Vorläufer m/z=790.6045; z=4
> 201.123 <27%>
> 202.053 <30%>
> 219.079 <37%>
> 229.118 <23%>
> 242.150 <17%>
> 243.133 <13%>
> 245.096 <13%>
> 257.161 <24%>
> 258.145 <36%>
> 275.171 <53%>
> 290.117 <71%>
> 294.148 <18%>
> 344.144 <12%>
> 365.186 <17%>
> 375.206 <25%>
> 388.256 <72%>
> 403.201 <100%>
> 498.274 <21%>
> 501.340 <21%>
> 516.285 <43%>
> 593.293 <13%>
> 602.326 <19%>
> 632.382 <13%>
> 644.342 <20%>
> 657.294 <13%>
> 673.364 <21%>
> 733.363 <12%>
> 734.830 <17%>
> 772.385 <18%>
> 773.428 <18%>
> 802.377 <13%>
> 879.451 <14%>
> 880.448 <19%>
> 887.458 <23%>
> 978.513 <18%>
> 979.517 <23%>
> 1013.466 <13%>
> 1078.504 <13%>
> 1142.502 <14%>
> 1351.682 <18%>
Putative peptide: AM(+15.99)LESIGYHEVGMDHFAIEGDALYEAM(+15.99)K [0.60]
Measured neutral mass: 3158.389 Da
Ion assignments:
> 201.123 <27%> "none"
> 202.053 <30%> "none"
> 219.079 <37%> "b2"
> 229.118 <23%> "none"
> 242.150 <17%> "none"
> 243.133 <13%> "none"
> 245.096 <13%> "none"
> 257.161 <24%> "none"
> 258.145 <36%> "none"
> 275.171 <53%> "none"
> 290.117 <71%> "none"
> 294.148 <18%> "y2"
> 344.144 <12%> "none"
> 365.186 <17%> "y3"
> 375.206 <25%> "none"
> 388.256 <72%> "none"
> 403.201 <100%> "none"
> 498.274 <21%> "none"
> 501.340 <21%> "none"
> 516.285 <43%> "none"
> 593.293 <13%> "y5-CH4SO"
> 602.326 <19%> "none"
> 632.382 <13%> "none"
> 644.342 <20%> "none"
> 657.294 <13%> "y5"
> 673.364 <21%> "none"
> 733.363 <12%> "none"
> 734.830 <17%> "none"
> 772.385 <18%> "none"
> 773.428 <18%> "none"
> 802.377 <13%> "none"
> 879.451 <14%> "none"
> 880.448 <19%> "none"
> 887.458 <23%> "none"
> 978.513 <18%> "none"
> 979.517 <23%> "none"
> 1013.466 <13%> "y9"
> 1078.504 <13%> "y10-CH4SO"
> 1142.502 <14%> "y10"
> 1351.682 <18%> "none"

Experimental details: The sample comes from Chlorobaculum tepidum TLS. Experimental condition: material: whole cell lysate; time: 20 hours post incubation. The proteins underwent trypsin digestion. The data were collected using HCD fragmentation.